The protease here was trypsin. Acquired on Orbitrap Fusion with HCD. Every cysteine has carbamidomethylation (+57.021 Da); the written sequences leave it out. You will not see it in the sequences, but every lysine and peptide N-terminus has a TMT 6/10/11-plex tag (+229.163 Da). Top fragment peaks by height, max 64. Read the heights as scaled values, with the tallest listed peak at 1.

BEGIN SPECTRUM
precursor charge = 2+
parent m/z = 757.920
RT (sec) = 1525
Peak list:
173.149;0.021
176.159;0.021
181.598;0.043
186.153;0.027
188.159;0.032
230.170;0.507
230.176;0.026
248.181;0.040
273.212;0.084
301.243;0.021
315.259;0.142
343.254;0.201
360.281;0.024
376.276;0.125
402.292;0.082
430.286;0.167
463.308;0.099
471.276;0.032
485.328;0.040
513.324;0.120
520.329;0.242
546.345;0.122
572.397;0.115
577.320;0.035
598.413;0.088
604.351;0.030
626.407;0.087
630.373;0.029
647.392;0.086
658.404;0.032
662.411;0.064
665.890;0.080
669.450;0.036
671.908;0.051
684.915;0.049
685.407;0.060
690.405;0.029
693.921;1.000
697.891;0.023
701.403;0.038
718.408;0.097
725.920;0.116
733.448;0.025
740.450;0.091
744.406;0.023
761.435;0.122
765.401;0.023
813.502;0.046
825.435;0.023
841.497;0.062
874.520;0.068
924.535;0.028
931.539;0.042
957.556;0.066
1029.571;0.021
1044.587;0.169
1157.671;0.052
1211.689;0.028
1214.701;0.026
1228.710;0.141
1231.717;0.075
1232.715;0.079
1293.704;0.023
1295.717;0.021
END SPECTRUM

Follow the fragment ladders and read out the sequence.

Precursor neutral mass is 1513.825 Da (m/z 757.920, charge state 2+).

y ladder, read from the C-terminal end, beginning with water plus a proton (19.018):
y1 376.276: +357.258 = K(+229.16)
y2 463.308: +87.032 = S
y? 825.435: +362.127 = a gap of unknown composition
Delta (MH+ - last y): 689.40 = a gap of unknown composition

Series: b; read from: N-terminus; start: a proton (1.007):
b1 343.254: +342.247 = L/I with the terminal +229.16
b2 430.286: +87.032 = S
b3 577.320: +147.034 = M(+15.99)
b4 690.405: +113.085 = L/I

Partial sequence: LSM[Oxidation]L{362.127}SK. Any L could be I.

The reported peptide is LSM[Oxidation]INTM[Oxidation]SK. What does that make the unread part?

NTM[Oxidation] weighs 362.126, for the gap of 362.127.
The peptide's calculated mass is 1513.825 Da.

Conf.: confident, 99%
Labelled peaks: 230.170 cleaved tag, 315.259 a1, 343.254 b1, 376.276 y1, 402.292 a2, 430.286 b2, 463.308 y2, 513.324 b3-CH4SO, 546.345 y3-CH4SO, 577.320 b3, 626.407 b4-CH4SO, 647.392 y4-CH4SO, 662.411 a4, 690.405 b4, 725.920 parent-CH4SO++, 740.450 b5-CH4SO, 761.435 y5-CH4SO, 825.435 y5, 841.497 b6-CH4SO, 874.520 y6-CH4SO